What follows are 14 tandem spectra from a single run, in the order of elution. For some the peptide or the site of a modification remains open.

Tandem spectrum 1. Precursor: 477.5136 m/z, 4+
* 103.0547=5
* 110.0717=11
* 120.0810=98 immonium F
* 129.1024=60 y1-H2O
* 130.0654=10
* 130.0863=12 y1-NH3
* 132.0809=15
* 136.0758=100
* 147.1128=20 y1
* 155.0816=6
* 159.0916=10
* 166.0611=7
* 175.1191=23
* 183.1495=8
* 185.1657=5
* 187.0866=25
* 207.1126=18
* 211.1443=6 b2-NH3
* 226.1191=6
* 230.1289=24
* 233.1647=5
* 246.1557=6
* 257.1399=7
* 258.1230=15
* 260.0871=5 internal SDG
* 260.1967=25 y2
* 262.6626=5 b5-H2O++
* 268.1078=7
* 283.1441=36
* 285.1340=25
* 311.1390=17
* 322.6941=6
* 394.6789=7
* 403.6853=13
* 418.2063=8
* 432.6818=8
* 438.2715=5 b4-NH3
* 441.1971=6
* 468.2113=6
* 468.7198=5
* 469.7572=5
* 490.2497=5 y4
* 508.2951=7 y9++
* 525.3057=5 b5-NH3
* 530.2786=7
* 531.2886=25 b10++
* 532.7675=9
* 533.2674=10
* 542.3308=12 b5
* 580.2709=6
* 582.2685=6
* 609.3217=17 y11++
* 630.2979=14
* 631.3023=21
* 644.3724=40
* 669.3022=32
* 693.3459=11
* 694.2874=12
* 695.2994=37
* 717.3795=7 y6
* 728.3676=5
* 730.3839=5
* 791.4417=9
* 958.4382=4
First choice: KVLNSFSDGLKNIDDLK picked at isotope +1 (prob. 0.99)
Observed mass: 1906.025 Da (M+1 peak)
Residues the ladder does not order: K1-S5, S7-D8, G9-L10, N12-I13

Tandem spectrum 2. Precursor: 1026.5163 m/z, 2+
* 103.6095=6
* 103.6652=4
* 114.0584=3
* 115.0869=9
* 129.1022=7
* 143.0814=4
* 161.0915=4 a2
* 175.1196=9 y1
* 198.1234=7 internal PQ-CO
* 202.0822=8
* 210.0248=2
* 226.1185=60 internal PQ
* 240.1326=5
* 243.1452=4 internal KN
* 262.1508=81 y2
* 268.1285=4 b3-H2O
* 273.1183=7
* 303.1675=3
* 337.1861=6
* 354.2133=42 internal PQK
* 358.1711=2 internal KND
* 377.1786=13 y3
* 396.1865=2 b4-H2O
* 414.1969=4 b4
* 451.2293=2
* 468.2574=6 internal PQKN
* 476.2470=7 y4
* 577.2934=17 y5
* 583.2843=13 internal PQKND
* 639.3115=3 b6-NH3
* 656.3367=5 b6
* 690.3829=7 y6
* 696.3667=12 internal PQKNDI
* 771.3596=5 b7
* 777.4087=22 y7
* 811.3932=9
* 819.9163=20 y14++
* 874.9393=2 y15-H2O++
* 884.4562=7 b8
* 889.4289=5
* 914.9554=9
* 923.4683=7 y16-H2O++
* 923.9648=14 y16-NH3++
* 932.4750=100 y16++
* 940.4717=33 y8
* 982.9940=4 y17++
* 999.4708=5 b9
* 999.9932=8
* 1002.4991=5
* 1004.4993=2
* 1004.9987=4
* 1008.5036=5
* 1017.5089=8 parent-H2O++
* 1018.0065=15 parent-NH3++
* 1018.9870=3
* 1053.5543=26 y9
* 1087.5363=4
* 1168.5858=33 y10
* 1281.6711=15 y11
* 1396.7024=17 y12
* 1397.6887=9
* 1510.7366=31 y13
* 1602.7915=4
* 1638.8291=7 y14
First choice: STPQKNDIDIYSLTVDSR (prob. 0.99)
Error: +0.5 ppm
Protein: Inter-alpha-trypsin inhibitor heavy chain 4 (ITIH4, A0ABI7XZM6)
Observed mass: 2051.018 Da
Residues the ladder does not order: P3-Q4

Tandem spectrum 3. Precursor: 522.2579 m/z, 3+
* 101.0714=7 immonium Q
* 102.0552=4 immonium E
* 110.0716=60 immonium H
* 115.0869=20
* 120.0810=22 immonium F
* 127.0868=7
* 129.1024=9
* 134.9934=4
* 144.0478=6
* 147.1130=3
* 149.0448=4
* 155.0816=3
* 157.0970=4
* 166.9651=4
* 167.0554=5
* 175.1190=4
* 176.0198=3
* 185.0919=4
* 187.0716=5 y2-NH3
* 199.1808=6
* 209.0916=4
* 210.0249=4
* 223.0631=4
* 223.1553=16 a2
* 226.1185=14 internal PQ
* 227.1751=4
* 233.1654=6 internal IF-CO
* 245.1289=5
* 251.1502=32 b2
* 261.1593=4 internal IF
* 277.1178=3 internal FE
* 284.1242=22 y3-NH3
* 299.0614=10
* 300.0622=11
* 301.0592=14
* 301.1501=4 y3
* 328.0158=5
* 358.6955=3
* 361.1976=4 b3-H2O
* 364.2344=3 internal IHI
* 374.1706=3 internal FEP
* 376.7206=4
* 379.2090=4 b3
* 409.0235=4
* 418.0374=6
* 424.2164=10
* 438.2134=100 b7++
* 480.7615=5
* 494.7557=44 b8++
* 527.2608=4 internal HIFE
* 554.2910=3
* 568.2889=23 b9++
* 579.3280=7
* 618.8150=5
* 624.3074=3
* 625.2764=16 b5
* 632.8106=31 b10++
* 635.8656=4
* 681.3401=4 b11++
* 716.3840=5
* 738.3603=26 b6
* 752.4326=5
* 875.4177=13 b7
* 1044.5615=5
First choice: HLQMDIHIFEPQG (prob. 0.99)
Error: +0.9 ppm
Observed mass: 1563.752 Da
Residues the ladder does not order: H1-L2, M4-D5, Q12-G13

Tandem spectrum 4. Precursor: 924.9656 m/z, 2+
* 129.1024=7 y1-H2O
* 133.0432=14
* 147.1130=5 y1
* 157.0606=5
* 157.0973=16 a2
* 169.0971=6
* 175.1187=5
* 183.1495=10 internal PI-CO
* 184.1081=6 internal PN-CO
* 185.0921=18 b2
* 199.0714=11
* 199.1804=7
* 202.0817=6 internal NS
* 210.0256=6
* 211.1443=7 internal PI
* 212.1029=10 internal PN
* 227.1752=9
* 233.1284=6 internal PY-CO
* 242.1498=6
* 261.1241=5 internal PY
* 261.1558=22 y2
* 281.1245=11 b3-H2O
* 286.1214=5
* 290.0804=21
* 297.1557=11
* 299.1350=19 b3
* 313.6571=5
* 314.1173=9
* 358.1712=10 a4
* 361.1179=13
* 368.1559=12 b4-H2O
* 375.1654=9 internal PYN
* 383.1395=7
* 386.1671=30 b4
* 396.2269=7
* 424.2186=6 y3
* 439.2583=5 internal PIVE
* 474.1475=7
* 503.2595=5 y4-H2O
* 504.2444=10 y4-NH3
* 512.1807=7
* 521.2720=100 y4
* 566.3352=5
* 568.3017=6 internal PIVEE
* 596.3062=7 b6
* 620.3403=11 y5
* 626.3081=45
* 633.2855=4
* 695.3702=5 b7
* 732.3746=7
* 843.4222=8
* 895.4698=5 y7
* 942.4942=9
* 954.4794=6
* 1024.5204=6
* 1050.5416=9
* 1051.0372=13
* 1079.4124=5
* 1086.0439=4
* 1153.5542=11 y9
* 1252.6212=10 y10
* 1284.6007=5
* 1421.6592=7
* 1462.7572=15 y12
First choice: SPNSPIVEEFQVPYNK picked at isotope +1 (prob. 0.99)
Protein: Complement C1s (C1S, A0ABI7YR20)
Observed mass: 1847.917 Da (M+1 peak)
Residues the ladder does not order: S1-P2, P5-I6, F10-Q11

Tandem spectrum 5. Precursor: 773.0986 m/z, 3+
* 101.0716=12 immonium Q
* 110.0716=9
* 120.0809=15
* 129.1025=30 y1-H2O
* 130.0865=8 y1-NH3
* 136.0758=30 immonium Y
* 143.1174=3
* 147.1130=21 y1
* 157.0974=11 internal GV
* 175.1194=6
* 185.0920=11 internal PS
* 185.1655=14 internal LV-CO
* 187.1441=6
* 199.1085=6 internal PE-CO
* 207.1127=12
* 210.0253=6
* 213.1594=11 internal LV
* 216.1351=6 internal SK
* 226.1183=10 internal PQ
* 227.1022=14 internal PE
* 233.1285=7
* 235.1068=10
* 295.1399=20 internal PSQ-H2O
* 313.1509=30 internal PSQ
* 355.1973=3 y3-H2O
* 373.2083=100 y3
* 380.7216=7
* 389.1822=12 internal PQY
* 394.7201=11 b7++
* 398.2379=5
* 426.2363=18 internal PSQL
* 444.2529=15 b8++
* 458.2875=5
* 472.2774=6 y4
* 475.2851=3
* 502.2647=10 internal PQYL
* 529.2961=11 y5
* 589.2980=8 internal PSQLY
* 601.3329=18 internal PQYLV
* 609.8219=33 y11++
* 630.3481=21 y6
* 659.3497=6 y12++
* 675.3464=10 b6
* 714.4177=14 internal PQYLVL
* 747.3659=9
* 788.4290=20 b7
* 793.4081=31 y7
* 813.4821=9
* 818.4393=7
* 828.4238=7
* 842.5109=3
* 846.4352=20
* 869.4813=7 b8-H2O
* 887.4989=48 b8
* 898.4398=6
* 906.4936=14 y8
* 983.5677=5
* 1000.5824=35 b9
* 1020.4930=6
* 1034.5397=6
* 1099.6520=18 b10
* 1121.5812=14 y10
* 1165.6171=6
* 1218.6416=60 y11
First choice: ASKPQYLVLVPSQLYTGVPEK (prob. 0.99)
Error: +0.4 ppm
Protein: Pregnancy zone protein-like (PZP, A0ABI7YCX2)
Observed mass: 2316.274 Da
Residues the ladder does not order: A1-Y6, S12-Q13, P19-E20

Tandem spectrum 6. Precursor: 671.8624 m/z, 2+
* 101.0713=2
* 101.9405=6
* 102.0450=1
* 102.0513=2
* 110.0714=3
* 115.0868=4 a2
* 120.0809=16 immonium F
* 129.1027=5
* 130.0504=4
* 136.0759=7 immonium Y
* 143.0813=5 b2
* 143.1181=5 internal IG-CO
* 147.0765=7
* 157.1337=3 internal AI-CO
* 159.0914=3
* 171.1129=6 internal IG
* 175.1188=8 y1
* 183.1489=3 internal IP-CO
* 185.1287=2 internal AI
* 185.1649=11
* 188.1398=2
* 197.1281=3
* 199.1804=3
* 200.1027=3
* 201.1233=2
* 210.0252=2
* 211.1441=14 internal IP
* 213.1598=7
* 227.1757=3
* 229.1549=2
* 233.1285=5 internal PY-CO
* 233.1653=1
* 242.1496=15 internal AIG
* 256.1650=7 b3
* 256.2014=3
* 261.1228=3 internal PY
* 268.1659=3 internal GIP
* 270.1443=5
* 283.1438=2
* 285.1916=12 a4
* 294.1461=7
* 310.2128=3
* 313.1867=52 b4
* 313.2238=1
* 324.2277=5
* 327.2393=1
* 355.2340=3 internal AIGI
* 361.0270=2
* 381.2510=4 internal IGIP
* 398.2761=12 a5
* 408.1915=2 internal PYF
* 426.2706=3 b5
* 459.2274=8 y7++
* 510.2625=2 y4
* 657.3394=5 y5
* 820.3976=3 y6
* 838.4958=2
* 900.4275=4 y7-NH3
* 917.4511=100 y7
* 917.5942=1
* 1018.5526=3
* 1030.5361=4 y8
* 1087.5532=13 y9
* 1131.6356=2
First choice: AAIGIPYFTAYR (prob. 0.99)
Error: +1.6 ppm
Protein: Enoyl reductase (ER) domain-containing protein (CRYZ, A0ABI7XTE9)
Observed mass: 1341.710 Da
Residues the ladder does not order: T9-Y11

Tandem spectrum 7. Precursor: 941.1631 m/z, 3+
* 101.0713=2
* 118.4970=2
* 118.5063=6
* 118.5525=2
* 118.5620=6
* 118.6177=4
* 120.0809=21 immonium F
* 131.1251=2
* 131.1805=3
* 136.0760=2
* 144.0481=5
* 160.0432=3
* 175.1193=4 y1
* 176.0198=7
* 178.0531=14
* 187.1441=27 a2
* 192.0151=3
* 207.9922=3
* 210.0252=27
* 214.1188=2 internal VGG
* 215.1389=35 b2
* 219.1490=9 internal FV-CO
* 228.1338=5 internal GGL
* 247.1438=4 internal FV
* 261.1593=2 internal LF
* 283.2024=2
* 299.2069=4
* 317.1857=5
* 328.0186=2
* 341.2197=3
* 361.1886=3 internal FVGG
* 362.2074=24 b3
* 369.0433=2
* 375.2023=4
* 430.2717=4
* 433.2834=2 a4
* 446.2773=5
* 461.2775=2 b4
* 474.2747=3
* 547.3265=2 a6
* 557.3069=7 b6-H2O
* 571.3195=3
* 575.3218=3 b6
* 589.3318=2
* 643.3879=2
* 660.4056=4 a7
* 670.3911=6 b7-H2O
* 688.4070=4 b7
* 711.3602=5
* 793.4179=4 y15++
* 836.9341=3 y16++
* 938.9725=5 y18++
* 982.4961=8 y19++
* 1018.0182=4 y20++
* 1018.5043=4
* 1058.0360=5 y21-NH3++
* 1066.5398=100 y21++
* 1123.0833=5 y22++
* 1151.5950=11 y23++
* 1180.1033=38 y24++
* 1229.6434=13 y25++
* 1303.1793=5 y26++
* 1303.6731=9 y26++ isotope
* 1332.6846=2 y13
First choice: TLFVGGLPASGFSPRPPVAVSGFSGC[+57.0215]VR picked at isotope +2 (prob. 0.90)
Protein: Laminin subunit alpha 5 (LAMA5, A0ABI7WF80)
Observed mass: 2820.467 Da (M+2 peak)
Residues the ladder does not order: T1-L2, G11-F12, P14-R15, P16-V27

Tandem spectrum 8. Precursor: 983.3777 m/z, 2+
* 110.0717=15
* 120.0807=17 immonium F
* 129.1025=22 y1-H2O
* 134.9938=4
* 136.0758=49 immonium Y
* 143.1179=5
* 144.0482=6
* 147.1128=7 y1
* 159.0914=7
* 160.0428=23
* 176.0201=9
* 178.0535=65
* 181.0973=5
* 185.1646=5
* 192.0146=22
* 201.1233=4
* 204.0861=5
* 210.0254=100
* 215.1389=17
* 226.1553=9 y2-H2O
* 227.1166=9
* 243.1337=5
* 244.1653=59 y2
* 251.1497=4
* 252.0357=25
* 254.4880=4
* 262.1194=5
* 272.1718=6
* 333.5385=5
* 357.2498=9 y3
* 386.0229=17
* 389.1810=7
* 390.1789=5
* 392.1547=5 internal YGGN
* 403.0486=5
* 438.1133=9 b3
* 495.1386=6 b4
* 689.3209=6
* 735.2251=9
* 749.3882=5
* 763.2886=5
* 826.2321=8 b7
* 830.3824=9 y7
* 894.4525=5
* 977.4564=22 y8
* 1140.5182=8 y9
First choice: C[+39.9949]MYGGNC[+57.0215]YFDENDLPK (prob. 0.70)
Observed mass: 1964.741 Da

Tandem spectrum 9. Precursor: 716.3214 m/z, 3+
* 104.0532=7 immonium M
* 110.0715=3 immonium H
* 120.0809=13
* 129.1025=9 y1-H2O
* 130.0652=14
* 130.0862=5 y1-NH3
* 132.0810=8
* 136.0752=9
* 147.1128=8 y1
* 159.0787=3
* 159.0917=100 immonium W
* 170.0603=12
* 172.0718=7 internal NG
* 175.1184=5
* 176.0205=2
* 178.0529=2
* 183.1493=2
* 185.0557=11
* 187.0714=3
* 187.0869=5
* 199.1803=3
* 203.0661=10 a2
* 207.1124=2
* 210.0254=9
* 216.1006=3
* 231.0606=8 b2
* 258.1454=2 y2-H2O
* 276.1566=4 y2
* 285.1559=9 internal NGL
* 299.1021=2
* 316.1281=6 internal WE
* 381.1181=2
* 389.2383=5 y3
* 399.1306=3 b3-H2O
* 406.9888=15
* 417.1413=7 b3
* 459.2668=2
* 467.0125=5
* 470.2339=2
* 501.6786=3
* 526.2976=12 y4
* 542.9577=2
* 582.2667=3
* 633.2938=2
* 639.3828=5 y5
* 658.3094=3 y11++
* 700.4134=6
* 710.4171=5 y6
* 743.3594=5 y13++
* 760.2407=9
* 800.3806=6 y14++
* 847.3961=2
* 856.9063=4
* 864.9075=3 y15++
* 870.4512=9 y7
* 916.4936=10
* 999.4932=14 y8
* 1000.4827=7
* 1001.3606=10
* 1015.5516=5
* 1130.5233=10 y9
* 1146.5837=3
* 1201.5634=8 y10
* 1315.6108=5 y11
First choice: DDWENGLNAMEC[+57.0215]ALHLEK picked at isotope +2 (prob. 0.99)
Protein: Ferritin heavy chain (FTH1, Q2MHN2)
Observed mass: 2145.942 Da (M+2 peak)
Residues the ladder does not order: G6-L7

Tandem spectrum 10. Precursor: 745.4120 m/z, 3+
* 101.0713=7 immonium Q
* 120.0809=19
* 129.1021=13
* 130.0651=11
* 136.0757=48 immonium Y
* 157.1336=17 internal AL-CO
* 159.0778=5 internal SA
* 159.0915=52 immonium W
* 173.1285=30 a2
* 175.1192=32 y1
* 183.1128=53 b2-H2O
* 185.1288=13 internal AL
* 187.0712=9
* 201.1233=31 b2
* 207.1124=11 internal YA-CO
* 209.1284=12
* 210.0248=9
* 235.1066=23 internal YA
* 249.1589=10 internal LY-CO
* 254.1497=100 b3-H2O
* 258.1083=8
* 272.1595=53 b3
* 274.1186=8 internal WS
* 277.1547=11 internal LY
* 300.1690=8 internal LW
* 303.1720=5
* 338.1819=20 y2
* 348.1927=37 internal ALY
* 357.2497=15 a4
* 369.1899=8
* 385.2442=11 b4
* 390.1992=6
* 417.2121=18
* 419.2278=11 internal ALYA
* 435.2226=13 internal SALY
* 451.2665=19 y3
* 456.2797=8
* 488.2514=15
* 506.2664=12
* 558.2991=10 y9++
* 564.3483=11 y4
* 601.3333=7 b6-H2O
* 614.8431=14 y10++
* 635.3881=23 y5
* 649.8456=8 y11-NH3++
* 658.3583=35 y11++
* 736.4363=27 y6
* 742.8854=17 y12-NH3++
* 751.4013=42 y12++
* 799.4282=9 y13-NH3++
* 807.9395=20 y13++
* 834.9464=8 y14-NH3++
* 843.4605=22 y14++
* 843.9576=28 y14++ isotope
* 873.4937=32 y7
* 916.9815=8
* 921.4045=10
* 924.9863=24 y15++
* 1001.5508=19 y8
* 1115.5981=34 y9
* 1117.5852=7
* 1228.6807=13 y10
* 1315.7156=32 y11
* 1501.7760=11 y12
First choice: LSALYALWSLNQHTALLYR picked at isotope +1 (prob. 0.99)
Protein: Acyl-coenzyme A oxidase (ACOX3, A0ABI7Z2U2)
Observed mass: 2233.214 Da (M+1 peak)
Residues the ladder does not order: L1-S2

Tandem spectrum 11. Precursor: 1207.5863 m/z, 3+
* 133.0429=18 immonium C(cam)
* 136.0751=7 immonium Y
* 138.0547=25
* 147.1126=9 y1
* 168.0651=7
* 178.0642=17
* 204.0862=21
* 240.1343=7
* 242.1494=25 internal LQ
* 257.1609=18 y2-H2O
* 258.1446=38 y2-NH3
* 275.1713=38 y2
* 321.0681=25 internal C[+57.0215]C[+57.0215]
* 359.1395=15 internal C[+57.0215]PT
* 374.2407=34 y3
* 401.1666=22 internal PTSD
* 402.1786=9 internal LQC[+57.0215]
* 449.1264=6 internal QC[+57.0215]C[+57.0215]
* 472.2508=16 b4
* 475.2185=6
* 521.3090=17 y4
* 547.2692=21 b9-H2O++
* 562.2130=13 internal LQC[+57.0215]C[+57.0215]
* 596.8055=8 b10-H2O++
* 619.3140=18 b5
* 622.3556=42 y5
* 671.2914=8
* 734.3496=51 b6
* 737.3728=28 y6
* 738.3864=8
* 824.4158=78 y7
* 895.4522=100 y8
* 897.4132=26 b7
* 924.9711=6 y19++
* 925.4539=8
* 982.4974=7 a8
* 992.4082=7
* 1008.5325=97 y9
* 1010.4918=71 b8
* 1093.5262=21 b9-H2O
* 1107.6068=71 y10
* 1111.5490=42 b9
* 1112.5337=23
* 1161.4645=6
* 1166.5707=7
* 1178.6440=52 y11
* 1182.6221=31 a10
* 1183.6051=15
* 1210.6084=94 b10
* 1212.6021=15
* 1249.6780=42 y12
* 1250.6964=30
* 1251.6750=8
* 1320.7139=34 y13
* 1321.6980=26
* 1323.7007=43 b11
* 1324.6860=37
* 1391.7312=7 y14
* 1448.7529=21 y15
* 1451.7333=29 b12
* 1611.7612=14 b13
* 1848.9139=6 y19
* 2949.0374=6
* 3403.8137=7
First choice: SREVFDYLTVLQC[+57.0215]C[+57.0215]PTSDGAAAAVLASDTFVQK picked at isotope +1 (prob. 0.99)
Protein: Sterol carrier protein 2 (SCP2, A0ABI7ZBT2)
Observed mass: 3619.737 Da (M+1 peak)
Residues the ladder does not order: S1-V4, P15-D18

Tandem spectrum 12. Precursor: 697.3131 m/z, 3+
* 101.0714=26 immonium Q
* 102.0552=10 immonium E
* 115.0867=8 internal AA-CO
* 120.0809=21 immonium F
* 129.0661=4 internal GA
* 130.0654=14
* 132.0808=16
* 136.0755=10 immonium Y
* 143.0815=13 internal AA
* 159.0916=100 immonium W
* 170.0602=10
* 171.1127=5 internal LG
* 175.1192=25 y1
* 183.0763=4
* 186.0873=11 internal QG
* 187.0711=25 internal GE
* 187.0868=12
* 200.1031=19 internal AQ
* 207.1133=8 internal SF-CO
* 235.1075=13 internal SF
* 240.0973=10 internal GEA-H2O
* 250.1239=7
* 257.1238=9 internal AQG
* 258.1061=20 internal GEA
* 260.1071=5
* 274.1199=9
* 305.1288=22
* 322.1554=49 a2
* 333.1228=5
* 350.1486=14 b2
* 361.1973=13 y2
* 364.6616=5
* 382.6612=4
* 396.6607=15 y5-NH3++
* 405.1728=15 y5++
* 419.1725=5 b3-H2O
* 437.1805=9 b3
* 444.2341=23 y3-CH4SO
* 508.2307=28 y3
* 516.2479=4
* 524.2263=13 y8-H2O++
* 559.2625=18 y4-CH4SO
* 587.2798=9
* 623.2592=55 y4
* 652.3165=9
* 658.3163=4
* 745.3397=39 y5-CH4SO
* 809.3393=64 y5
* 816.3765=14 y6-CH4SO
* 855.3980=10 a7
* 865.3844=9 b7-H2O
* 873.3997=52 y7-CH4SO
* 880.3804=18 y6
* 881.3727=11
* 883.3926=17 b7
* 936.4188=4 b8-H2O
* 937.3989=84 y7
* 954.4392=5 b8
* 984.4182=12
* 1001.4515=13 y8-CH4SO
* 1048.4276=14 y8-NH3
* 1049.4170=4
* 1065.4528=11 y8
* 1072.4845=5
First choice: WYSFLGEAAQGAWDM[+15.9949]WR (prob. 0.99)
Error: +1.1 ppm
Observed mass: 2088.917 Da
Residues the ladder does not order: W1-Y2, F4-E7

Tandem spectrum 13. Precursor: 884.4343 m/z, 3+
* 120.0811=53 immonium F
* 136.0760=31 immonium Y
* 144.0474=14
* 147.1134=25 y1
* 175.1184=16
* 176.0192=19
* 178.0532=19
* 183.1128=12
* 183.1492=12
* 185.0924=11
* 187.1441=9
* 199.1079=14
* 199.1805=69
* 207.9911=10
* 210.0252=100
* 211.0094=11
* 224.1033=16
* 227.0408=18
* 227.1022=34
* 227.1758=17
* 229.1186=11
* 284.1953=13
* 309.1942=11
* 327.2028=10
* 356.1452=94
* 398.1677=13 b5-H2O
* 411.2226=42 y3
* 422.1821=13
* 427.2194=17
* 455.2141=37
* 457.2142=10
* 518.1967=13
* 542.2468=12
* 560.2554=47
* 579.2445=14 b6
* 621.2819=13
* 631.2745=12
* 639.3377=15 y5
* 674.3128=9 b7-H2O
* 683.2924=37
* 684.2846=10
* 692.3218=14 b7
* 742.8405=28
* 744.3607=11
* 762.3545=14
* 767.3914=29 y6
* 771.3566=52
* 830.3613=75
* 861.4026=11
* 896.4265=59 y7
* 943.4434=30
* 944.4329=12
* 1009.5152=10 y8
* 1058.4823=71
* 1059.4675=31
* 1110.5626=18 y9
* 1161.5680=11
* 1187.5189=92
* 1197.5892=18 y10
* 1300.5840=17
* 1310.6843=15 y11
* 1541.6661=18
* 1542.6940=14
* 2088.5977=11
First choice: AADGTYILN[+0.9840]GDFTLSTLEQDITYK picked at isotope +1 (prob. 0.85); AADGTYILNGDFTLSTLEQDITYK picked at isotope +2 (prob. 0.05)
A deamidated peptide is hard to tell from a heavier isotope of the unmodified one.
Protein: Peptidase M12B domain-containing protein (ADAMTS1, A0ABI7Y8T2)
Observed mass: 2650.281 Da (M+1 peak)
Residues the ladder does not order: A1-Y6, L8-T13, D20-I21, T22-Y23

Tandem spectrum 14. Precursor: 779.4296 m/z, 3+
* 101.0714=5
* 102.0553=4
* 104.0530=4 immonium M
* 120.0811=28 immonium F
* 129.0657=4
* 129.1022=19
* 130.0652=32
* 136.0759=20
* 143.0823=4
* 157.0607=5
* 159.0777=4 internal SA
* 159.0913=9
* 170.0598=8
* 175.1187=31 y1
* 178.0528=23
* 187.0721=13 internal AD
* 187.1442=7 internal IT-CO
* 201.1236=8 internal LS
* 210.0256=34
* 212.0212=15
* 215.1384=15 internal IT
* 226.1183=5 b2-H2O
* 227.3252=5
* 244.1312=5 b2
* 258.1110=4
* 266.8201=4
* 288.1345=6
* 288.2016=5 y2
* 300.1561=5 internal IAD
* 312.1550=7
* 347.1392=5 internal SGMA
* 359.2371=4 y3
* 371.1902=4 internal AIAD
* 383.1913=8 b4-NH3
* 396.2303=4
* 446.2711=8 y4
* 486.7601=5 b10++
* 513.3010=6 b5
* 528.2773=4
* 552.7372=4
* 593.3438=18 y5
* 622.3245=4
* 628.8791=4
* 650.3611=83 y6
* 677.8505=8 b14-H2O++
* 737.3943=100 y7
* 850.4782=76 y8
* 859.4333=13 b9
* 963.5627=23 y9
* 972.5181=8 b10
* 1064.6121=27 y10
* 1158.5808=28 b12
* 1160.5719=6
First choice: DKVGLSGMAIADITLLSGFSALR picked at isotope +1 (prob. 0.99)
Protein: C4a anaphylatoxin (A0ABI7YU38)
Observed mass: 2335.267 Da (M+1 peak)
Residues the ladder does not order: D1-K2, V3-L5, S6-A9, A11-D12

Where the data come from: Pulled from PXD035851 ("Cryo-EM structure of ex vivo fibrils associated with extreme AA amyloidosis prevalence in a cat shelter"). Origin (species): Felis catus. Experimental condition: strain: domestic short hair; material: kidney; health: AA amyloidosis with renal failure; setting: animal shelter. Cleaved with trypsin. Fragmentation was carried out by HCD, with Q Exactive as the instrument.